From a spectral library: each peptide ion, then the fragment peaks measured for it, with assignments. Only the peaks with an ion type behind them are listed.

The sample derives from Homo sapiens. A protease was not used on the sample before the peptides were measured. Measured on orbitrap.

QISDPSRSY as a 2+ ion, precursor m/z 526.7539
84.04 | 0.10 imm Q-NH3;
86.10 | 0.13 imm L/I;
101.07 | 0.24 a1;
136.08 | 0.07 imm Y;
214.16 | 0.23 a2;
224.14 | 0.05 b2-H2O;
225.12 | 0.06 b2-NH3;
426.20 | 0.12 b4-H2O;
512.24 | 0.04 y4;
609.30 | 1.00 y5;
724.32 | 0.05 y6;
811.36 | 0.28 y7
Confidence: 99%